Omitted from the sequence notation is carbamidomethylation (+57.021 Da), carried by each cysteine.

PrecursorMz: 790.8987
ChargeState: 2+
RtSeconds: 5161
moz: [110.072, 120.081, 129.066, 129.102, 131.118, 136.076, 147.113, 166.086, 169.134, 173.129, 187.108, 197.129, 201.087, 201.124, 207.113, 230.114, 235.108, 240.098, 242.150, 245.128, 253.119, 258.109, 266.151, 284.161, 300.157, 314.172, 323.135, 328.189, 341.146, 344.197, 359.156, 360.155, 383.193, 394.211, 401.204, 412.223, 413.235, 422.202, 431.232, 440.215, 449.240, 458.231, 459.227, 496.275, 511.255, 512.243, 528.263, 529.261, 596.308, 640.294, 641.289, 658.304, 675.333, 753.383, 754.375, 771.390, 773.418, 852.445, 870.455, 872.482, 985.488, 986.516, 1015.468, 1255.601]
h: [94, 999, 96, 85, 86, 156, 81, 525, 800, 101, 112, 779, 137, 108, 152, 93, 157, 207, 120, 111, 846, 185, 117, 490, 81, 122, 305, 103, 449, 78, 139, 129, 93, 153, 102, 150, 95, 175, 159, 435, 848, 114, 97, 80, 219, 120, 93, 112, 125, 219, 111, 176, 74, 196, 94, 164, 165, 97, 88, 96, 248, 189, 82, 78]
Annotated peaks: 120.081: imm. F, 166.086: y1, 169.134: internal-PV-CO, 173.129: internal-TV-CO, 187.108: internal-VS, 197.129: internal-PV, 201.087: internal-AE, 201.124: internal-TV, 230.114: a2, 235.108: y2-H2O, 240.098: b2-H2O, 245.128: internal-FP, 253.119: y2, 258.109: b2, 266.151: internal-PVS-H2O, 284.161: internal-PVS, 300.157: internal-VAE, 314.172: internal-AEL, 328.189: internal-LVD, 341.146: b3-H2O, 344.197: internal-FPV, 359.156: b3, 360.155: internal-DFP, 401.204: internal-TVAE, 431.232: y4-H2O, 440.215: b4-H2O, 449.240: y4, 459.227: internal-VDFP, 511.255: b5-H2O, 529.261: b5, 596.308: y5, 640.294: b6-H2O, 658.304: b6, 753.383: b7-H2O, 771.390: b7, 852.445: b8-H2O, 870.455: b8, 985.488: b9
First choice: EQTVAELVDFPVSF (almost certain, 99%)
Elemental formula: C73H109N15O24
Precursor mass error: +3.7 ppm
Bond coverage: 10 of 13
Neutral mass: 1579.783 Da
Cleavage: one end was not made by the enzyme
Residues whose order the peaks leave open: E1-Q2, V4-A5, P11-V12

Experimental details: Enzyme: trypsin. Fragmentation technique: HCD.